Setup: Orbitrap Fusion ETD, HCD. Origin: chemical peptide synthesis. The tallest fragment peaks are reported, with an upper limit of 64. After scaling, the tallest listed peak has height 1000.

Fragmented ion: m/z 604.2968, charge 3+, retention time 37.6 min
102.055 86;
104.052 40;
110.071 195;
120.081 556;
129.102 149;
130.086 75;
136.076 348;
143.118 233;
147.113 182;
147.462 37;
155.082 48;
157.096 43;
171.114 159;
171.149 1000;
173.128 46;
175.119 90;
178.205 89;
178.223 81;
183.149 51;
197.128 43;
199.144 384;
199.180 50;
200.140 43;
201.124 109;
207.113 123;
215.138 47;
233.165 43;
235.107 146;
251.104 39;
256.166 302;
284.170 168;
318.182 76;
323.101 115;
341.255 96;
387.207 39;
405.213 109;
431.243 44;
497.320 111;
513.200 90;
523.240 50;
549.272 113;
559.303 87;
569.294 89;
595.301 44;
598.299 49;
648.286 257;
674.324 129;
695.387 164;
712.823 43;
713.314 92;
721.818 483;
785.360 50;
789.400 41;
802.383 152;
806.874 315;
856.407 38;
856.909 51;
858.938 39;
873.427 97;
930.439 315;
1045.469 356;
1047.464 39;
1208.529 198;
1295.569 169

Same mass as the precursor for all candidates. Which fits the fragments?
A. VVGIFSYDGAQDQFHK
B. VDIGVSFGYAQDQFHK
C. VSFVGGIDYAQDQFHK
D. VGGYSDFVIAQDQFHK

(A)
Matched b and y ions: 18 for A, 8 for B, 8 for C and 9 for D.

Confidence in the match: high
Peak assignments:
m/z 171.149: a2
m/z 120.081: F immonium
m/z 721.818: y12^2
m/z 199.144: b2
m/z 1045.469: y9
m/z 136.076: Y immonium
m/z 806.874: y14^2
m/z 930.439: y8
m/z 256.166: b3
m/z 648.286: y11^2
m/z 143.118: int GI-CO
m/z 1208.529: y10
m/z 110.071: H immonium
m/z 147.113: y1
m/z 1295.569: y11
m/z 284.170: y2
m/z 171.114: int GI
m/z 802.383: y6
m/z 129.102: y1-H2O
m/z 235.107: int FS
m/z 674.324: y5
m/z 207.113: int FS-CO
m/z 405.213: int GIFS
m/z 873.427: y7
m/z 713.314: y12-NH3^2
m/z 513.200: int FSYD
m/z 559.303: y4
m/z 318.182: int GIF
m/z 130.086: y1-NH3
m/z 856.909: y15^2+i
m/z 523.240: y9^2
m/z 785.360: y6-NH3
m/z 598.299: precursor-H2O^3
m/z 431.243: y3
m/z 712.823: y12-H2O^2
m/z 157.096: int VG
m/z 251.104: int SY
m/z 856.407: y15^2